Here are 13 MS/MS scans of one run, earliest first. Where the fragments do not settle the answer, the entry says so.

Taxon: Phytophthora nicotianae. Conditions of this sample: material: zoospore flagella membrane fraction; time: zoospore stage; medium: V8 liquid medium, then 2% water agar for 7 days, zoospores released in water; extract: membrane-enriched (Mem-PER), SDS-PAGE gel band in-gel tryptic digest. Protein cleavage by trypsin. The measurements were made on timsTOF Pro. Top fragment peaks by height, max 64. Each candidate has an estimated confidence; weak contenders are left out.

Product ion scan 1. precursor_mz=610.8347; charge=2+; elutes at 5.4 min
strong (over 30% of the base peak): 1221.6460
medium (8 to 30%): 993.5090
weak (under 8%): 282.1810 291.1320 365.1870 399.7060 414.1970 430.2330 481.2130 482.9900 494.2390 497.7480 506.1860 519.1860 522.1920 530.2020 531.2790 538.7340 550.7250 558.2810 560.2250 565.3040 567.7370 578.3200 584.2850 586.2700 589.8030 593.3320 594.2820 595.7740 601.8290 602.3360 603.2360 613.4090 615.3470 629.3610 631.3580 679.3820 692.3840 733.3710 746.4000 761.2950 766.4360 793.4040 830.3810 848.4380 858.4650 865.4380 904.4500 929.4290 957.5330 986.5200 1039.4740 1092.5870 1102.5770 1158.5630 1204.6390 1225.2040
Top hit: KVQGESFAGVAK
Reliability: 70%
Alternatives: other, 30%
Peak annotations: 679.3820 is y_7, 865.4380 is y_9, 993.5090 is y_10, 1092.5870 is y_11, 904.4500 is b_9, 986.5200 is b_10-NH3, 601.8290 is prec-H2O++, 602.3360 is prec-NH3++

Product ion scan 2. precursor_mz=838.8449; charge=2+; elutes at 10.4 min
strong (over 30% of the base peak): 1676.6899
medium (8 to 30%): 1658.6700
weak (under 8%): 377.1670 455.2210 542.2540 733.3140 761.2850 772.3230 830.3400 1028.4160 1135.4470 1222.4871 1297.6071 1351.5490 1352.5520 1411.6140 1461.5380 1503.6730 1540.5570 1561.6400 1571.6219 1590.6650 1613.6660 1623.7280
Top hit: DPLESDENQGNTKDD
Reliability: 90%
Explained intensity: 84%
Protein: Cytochrome c oxidase subunit 5B (AM587_10000593, W2K8H5)
Residues: 56-70
Peak annotations: 377.1670 is y_3, 1135.4470 is y_10, 1222.4871 is y_11, 1351.5490 is y_12, 1561.6400 is y_14, 455.2210 is b_4, 542.2540 is b_5, 1028.4160 is b_9, 772.3230 is b_14++, 1411.6140 is b_13-NH3, 830.3400 is prec-NH3++, 1676.6899 is prec, 1352.5520 is y_12 iso1

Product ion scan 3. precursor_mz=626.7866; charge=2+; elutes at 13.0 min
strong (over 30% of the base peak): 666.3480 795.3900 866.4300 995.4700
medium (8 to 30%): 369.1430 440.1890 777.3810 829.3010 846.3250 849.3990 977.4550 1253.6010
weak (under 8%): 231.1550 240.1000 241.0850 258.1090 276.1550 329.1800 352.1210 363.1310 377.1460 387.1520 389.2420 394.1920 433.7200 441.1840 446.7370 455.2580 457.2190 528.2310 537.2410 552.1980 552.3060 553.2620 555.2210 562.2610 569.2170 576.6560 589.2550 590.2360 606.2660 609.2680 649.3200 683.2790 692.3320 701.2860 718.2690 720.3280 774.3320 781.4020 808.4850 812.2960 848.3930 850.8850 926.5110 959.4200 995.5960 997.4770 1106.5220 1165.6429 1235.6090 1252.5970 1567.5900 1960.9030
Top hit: EQEAQ(deam)NYLEK
Reliability: 99%
Explained intensity: 74%
Peak annotations: 276.1550 is y_2, 389.2420 is y_3, 552.3060 is y_4, 666.3480 is y_5, 795.3900 is y_6, 866.4300 is y_7, 433.7200 is y_7++, 995.4700 is y_8, 562.2610 is y_9++, 258.1090 is b_2, 387.1520 is b_3, 701.2860 is b_6, 649.3200 is y_5-NH3, 777.3810 is y_6-H2O, 849.3990 is y_7-NH3, 977.4550 is y_8-H2O, 1106.5220 is y_9-NH3, 553.2620 is y_9-H2O++, 240.1000 is b_2-H2O, 241.0850 is b_2-NH3, 369.1430 is b_3-H2O, 569.2170 is b_5-H2O, 846.3250 is b_7-H2O, 959.4200 is b_8-H2O

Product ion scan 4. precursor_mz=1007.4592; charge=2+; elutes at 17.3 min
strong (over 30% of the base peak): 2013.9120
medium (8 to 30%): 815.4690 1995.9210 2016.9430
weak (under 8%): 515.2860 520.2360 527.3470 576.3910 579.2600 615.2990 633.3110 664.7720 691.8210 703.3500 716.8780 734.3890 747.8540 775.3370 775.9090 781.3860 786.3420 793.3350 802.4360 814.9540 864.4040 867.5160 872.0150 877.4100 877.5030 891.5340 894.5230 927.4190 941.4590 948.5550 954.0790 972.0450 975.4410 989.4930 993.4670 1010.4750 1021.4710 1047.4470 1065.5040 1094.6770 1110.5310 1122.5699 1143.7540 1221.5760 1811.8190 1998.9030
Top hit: TTTSELC(cam)TVGSC(pam)EPTSAAK
Reliability: 35%
Alternatives: other, 65%
Peak annotations: 703.3500 is y_7, 877.4100 is y_8, 1021.4710 is y_10, 1221.5760 is y_12, 747.8540 is y_14++, 1811.8190 is y_17, 633.3110 is b_6, 793.3350 is b_7, 993.4670 is b_9, 615.2990 is b_6-H2O, 775.3370 is b_7-H2O, 975.4410 is b_9-H2O, 2013.9120 is prec

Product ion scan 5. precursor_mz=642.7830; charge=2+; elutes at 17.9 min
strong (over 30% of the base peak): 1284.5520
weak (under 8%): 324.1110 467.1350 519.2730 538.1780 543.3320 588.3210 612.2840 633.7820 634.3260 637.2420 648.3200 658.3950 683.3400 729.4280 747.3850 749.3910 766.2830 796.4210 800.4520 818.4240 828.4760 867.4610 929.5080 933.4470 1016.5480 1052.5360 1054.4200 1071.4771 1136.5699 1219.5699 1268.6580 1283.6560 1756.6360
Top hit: C(pyrocam)AHDAVELC(cam)AR
Reliability: 70%
Alternatives: other, 30%
Peak annotations: 519.2730 is y_4, 648.3200 is y_5, 747.3850 is y_6, 818.4240 is y_7, 933.4470 is y_8, 467.1350 is b_4, 538.1780 is b_5, 637.2420 is b_6, 766.2830 is b_7, 324.1110 is a_3, 633.7820 is prec-H2O++, 1284.5520 is prec

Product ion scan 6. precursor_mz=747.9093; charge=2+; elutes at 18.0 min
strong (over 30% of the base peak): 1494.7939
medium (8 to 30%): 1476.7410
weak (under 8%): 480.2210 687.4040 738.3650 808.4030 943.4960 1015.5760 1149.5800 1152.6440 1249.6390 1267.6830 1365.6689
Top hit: GAVDHSQLVELAQK
Reliability: 90%
Explained intensity: 89%
Protein: mitochondrial processing peptidase (AM587_10010230, W2LCI8)
Residues: 223-236
Peak annotations: 687.4040 is y_6, 1015.5760 is y_9, 1152.6440 is y_10, 1267.6830 is y_11, 480.2210 is b_5, 808.4030 is b_8, 1149.5800 is b_11, 1249.6390 is y_11-H2O, 1494.7939 is prec

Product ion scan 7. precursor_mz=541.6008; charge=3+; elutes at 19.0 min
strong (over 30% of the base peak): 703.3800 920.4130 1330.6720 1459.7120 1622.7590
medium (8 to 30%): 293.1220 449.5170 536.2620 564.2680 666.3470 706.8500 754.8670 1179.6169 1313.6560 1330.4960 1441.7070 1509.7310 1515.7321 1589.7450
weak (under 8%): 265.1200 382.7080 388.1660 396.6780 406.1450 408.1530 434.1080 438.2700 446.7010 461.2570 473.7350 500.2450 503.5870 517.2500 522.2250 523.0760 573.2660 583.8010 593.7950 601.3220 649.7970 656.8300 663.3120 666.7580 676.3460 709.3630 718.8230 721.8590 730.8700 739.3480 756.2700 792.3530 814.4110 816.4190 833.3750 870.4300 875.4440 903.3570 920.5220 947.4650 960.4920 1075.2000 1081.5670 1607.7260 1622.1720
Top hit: YEDRVEQLQWQ(deam)K
Reliability: 60%
Alternatives: YEDRVEQLQ(deam)WQK, 35%
Same sequence; the site is what is uncertain.
Peak annotations, taking the likeliest candidate: 703.3800 is y_5, 960.4920 is y_7, 1330.6720 is y_10, 1459.7120 is y_11, 663.3120 is b_5, 792.3530 is b_6, 396.6780 is b_6++, 920.4130 is b_7, 517.2500 is b_8++, 573.2660 is y_4-NH3, 814.4110 is y_6-NH3, 1313.6560 is y_10-NH3, 656.8300 is y_10-H2O++, 1441.7070 is y_11-H2O, 721.8590 is y_11-NH3++, 388.1660 is b_6-NH3++, 265.1200 is a_2, 500.2450 is internal EDRV

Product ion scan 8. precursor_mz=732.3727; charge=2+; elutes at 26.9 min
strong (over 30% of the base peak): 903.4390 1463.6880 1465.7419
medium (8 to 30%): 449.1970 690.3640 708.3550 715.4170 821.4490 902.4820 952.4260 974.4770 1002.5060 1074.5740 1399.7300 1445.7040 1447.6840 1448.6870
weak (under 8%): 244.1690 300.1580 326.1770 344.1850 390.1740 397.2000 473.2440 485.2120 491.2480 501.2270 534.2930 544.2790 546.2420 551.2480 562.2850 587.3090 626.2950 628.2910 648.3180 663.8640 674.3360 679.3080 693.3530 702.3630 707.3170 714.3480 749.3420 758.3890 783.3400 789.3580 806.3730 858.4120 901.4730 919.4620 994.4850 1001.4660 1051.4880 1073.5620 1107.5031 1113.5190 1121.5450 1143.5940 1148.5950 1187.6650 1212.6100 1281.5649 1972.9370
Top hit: GQ(deam)LIVYDSPVEDK
Reliability: 75%
Alternatives: other, 25%
Peak annotations: 587.3090 is y_5, 674.3360 is y_6, 789.3580 is y_7, 952.4260 is y_8, 1051.4880 is y_9, 300.1580 is b_3, 974.4770 is b_9, 1073.5620 is b_10

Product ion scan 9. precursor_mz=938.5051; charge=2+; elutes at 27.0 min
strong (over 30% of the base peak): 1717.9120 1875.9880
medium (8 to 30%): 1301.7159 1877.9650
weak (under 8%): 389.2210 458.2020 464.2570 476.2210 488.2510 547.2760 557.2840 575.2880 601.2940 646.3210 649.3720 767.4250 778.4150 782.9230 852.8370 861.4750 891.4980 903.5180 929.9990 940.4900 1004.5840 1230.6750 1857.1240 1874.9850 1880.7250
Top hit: GTPGYVAPEILEGKPYGK
Reliability: 99%
Explained intensity: 86%
Peak annotations: 464.2570 is y_4, 649.3720 is y_6, 778.4150 is y_7, 891.4980 is y_8, 1004.5840 is y_9, 1230.6750 is y_11, 1301.7159 is y_12, 1717.9120 is y_16, 476.2210 is b_5, 575.2880 is b_6, 646.3210 is b_7, 458.2020 is b_5-H2O, 557.2840 is b_6-H2O, 929.9990 is prec-NH3++, 1875.9880 is prec, 389.2210 is internal KPY, 488.2510 is internal PGYVA

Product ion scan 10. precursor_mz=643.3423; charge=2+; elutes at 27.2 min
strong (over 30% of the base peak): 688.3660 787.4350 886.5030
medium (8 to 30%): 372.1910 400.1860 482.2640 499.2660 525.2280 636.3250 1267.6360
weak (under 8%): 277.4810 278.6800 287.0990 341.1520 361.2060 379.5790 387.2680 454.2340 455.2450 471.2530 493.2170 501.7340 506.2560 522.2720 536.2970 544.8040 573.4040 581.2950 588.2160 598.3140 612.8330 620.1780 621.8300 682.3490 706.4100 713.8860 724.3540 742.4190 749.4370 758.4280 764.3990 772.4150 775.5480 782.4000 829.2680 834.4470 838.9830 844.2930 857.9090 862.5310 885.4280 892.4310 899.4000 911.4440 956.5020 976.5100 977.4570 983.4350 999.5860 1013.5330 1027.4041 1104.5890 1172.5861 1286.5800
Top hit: DGNLVVN(deam)GEVIR
Reliability: 70%
Alternatives: other, 30%
Peak annotations: 387.2680 is y_3, 688.3660 is y_6, 787.4350 is y_7, 886.5030 is y_8, 999.5860 is y_9, 287.0990 is b_3, 400.1860 is b_4, 598.3140 is b_6, 899.4000 is b_9, 581.2950 is b_6-NH3, 372.1910 is a_4

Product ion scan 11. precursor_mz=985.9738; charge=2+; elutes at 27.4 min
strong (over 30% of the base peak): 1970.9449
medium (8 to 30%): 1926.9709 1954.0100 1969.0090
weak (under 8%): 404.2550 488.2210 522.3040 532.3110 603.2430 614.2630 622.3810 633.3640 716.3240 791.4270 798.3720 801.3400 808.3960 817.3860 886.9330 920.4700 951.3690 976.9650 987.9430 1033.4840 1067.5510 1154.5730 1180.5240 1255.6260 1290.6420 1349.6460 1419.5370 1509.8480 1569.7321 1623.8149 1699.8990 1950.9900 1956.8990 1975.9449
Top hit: GSQQSDLTSFESATGAGLSK
Reliability: 90%
Explained intensity: 63%
Peak annotations: 404.2550 is y_4, 532.3110 is y_6, 633.3640 is y_7, 791.4270 is y_9, 920.4700 is y_10, 1067.5510 is y_11, 1154.5730 is y_12, 1255.6260 is y_13, 488.2210 is b_5, 603.2430 is b_6, 716.3240 is b_7, 817.3860 is b_8, 1180.5240 is b_11, 1033.4840 is b_10-H2O, 976.9650 is prec-H2O++, 1970.9449 is prec

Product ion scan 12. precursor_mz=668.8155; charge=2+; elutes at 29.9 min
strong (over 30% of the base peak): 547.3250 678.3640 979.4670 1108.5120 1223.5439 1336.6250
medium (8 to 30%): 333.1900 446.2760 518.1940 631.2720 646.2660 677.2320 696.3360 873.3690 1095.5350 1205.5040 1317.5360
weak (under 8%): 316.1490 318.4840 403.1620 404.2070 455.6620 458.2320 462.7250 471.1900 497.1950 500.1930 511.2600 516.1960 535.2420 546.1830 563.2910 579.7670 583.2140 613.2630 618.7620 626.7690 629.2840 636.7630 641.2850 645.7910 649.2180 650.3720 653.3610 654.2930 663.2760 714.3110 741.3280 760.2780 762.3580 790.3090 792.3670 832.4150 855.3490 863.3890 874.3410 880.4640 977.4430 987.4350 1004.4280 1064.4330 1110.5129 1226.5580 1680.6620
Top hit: IDED(-h2o)GFMTITGR
Reliability: 85%
Alternatives: other, 15%
Explained intensity: 60%
Peak annotations: 333.1900 is y_3, 446.2760 is y_4, 547.3250 is y_5, 678.3640 is y_6, 979.4670 is y_9, 1108.5120 is y_10, 1223.5439 is y_11, 790.3090 is b_7, 1004.4280 is b_9, 404.2070 is y_7-H2O++, 1336.6250 is prec

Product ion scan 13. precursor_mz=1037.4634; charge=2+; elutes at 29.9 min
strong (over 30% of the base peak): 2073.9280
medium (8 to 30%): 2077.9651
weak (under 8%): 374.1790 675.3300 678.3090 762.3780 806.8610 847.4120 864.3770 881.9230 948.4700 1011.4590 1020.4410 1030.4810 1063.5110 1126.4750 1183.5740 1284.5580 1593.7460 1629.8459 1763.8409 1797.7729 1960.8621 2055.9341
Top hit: LYADQSGEFDWSTENVGR
Reliability: 90%
Explained intensity: 76%
Peak annotations: 675.3300 is y_6, 762.3780 is y_7, 948.4700 is y_8, 1797.7729 is y_16, 1960.8621 is y_17, 678.3090 is b_6, 864.3770 is b_8, 1011.4590 is b_9, 1126.4750 is b_10, 2073.9280 is prec